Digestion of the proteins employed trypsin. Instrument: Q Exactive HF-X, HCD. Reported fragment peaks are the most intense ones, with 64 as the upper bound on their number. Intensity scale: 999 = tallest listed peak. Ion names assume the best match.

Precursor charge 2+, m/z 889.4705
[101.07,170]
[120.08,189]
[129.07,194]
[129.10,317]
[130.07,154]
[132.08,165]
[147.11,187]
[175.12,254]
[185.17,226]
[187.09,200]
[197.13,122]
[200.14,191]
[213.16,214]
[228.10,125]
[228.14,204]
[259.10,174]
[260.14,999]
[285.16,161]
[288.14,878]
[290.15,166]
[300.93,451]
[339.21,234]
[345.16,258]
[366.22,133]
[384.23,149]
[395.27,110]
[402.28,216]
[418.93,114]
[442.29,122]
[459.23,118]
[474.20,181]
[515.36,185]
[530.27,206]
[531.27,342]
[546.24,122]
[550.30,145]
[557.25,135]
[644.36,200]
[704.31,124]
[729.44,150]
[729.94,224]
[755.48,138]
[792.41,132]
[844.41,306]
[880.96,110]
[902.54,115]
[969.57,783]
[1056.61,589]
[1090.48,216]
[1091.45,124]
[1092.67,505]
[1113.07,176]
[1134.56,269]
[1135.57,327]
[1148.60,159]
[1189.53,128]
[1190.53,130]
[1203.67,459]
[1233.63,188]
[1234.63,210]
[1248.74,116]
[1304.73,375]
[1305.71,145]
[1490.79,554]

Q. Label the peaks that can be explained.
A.
y1: 147.11
y4: 402.28
y5: 515.36
y9: 969.57
y10: 1056.61
y11: 1203.67
y12: 1304.73
y14: 1490.79
b2: 288.14
b3: 345.16
b4: 474.20
y1-H2O: 129.10
y12-NH3²⁺: 644.36
b5-H2O: 557.25
b6-H2O: 704.31
a2: 260.14
p-NH3²⁺: 880.96
internal-VI-CO: 185.17
internal-VI: 213.16
internal-EE: 259.10
imm. F: 120.08

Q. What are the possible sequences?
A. TWGETFSPEEVIAAIK (very strong, 99%)
Probable second peptide in the scan: KAEASNDQMDVQIVNDLNQFLDR (3+, m/z 888.44): y1 175.12, b2 200.14, y2 290.15, y4 550.30, y6 792.41, y9 1134.56, b11 1189.53